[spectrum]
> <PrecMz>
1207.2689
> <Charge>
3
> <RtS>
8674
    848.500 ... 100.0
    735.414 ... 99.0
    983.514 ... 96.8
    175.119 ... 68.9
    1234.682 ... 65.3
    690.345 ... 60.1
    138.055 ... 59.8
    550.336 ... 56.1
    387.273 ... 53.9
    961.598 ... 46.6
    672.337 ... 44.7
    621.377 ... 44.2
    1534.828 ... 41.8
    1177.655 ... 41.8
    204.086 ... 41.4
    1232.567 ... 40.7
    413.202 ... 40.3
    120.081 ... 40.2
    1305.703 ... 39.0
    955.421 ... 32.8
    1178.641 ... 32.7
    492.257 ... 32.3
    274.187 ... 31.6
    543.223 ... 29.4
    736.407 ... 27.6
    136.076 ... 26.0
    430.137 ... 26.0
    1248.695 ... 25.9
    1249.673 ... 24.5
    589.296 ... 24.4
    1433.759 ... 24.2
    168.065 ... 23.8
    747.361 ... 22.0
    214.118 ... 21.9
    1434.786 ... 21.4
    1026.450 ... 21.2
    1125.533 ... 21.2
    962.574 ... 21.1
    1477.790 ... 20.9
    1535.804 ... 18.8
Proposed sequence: AAAFDLTPC(cam)GDLPSLDAVGDVTQASE(cam)ILNAYLVR
Conf.: 0.35
Labelled peaks:
| m/z | ion |
|---|---|
| 848.500 | y7 |
| 735.414 | y6 |
| 175.119 | y1 |
| 1234.682 | y10 |
| 690.345 | b7 |
| 550.336 | y4 |
| 387.273 | y3 |
| 961.598 | y8 |
| 672.337 | b7-H2O |
| 621.377 | y5 |
| 1534.828 | y13 |
| 1232.567 | b12 |
| 413.202 | int. DLPS |
| 120.081 | F immonium |
| 1305.703 | y11 |
| 274.187 | y2 |
| 543.223 | int. PC(cam)GDL |
| 136.076 | Y immonium |
| 430.137 | int. PC(cam)GD |
| 589.296 | b6 |
| 1433.759 | y12 |
| 214.118 | b3 |

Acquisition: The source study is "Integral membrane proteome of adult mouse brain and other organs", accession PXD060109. The specimen is from Mus musculus. Recorded for this sample: genotype: wild type; material: bladder; extract: integral membrane fraction (carbonate-extracted); time: adult. Cleaved with trypsin.